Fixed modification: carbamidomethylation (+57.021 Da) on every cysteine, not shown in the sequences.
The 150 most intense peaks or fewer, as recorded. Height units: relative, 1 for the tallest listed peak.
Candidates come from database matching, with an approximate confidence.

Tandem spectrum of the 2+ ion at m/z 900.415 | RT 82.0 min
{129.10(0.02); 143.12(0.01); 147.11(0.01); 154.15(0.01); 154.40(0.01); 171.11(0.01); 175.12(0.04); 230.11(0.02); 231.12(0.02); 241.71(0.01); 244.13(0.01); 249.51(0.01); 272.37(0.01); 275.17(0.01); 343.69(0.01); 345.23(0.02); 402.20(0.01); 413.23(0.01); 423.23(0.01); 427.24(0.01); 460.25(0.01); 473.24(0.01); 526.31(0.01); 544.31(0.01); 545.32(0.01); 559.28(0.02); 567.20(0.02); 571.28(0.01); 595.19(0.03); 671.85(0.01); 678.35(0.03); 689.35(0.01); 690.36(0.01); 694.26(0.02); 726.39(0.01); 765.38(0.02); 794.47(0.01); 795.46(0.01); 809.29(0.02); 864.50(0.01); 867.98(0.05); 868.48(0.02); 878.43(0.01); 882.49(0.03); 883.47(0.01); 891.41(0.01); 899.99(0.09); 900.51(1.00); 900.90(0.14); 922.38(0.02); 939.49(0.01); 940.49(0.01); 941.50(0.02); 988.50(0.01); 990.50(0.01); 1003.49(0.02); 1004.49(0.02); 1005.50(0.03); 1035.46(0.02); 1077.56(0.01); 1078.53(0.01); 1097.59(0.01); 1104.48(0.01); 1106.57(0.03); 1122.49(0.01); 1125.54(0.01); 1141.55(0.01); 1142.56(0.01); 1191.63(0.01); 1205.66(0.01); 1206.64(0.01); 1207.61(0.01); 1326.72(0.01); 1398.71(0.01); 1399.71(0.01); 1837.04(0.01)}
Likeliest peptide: [Gln->pyro-Glu]-QDCAHVDIISPGTFEK - 99%
Calculated monoisotopic mass: 1798.8196 Da
Protein match: Enterobactin synthase component F (entF, P11454)
Position in protein: 1267-1282
Protein's organism: Escherichia coli
Measured neutral mass: 1798.815 Da
Stretches of unproven order: Q1-A4, P11-E15
Fragment annotation: 129.10 = y1-H2O | 147.11 = y1 | 567.20 = a5 | 595.19 = b5 | 671.85 = y12²⁺ | 678.35 = y6 | 694.26 = b6 | 765.38 = y7 | 809.29 = b7 | 891.41 = precursor-H2O²⁺ | 922.38 = b8 | 1035.46 = b9 | 1104.48 = b10-H2O | 1106.57 = y10 | 1122.49 = b10 | 1205.66 = y11

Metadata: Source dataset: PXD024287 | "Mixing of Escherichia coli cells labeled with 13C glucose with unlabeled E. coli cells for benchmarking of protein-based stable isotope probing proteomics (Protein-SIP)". Sample: Escherichia coli. Experimental condition: strain: K-12; material: cell pellet; medium: M9 minimal medium with glucose. The digestion used trypsin. Instrument used: Q Exactive Plus. Fragmentation used: HCD.